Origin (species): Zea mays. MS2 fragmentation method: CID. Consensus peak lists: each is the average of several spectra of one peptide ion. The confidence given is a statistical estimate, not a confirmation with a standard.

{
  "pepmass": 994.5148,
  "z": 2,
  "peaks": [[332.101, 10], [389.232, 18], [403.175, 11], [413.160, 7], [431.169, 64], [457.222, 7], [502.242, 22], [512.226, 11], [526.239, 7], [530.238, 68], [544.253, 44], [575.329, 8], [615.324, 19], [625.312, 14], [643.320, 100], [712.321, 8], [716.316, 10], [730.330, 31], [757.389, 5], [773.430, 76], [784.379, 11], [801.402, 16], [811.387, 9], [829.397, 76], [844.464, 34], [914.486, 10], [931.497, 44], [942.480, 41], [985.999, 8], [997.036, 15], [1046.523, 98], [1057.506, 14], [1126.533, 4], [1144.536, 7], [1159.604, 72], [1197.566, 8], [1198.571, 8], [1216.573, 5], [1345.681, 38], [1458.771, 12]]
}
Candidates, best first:
- VSDEVLWLDSAPTSVLEK (99%)
Mods: none
Intensity explained: 86%
Backbone bonds with an ion: 10 of 17
Stretches of unproven order: V1-E4, P12-T13, S14-V15, L16-K18
Fragment assignments:
  389.232 y3
  575.329 y5
  773.430 y7
  844.464 y8
  931.497 y9
  1046.523 y10
  1159.604 y11
  1345.681 y12
  1458.771 y13
  431.169 b4
  530.238 b5
  643.320 b6
  829.397 b7
  942.480 b8
  1057.506 b9
  1144.536 b10
  413.160 b4-18
  512.226 b5-18
  625.312 b6-18
  811.387 b7-18
  1126.533 b10-18
  1197.566 b11-18
  403.175 a4
  502.242 a5
  615.324 a6
  801.402 a7
  914.486 a8
  332.101 int. SDE
  457.222 int. DEVL
  1198.571 b11-18 M+1